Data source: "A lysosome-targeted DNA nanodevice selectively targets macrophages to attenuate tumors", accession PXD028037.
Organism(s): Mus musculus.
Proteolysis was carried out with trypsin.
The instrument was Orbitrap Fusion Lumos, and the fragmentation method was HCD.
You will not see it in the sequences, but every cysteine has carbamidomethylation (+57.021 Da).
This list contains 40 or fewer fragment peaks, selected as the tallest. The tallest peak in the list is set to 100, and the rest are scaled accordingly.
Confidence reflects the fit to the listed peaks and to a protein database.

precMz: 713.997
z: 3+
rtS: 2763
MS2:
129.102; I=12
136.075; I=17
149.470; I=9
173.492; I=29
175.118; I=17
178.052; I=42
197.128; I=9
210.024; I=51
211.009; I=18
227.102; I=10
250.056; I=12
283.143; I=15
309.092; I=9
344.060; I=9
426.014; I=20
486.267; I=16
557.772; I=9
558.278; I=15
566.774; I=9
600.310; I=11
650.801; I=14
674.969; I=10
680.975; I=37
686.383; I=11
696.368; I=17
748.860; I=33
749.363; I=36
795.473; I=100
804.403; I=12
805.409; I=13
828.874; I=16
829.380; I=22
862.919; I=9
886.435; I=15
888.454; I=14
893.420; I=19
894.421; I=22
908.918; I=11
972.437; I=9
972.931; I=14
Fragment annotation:
m/z 175.118: y1 +R
m/z 486.267: y4 +PVD
m/z 600.310: y5 +N
m/z 650.801: y13^2
m/z 748.860: y15^2 +PV
m/z 828.874: y16^2 +C
m/z 972.437: y19^2 +ESA
m/z 680.975: y20^3 +P
m/z 197.128: b2 +VP
m/z 749.363: y15^2 M+1
m/z 829.380: y16^2 M+1
m/z 972.931: y19^2 M+1
Match: VPESACPVSSSSAGSHNPVDR (probable, 90%)
PTMs: only the fixed ones; Formula: C86H138N28O34S; Calculated mass: 2138.9651 Da; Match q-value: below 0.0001; Source protein: PH and SEC7 domain-containing protein 3 (Psd3, Q2PFD7); Residues: 237-257; Species: Mus musculus; Order taken from the database: E3-A5, P7-V8, S9-H16, P18-D20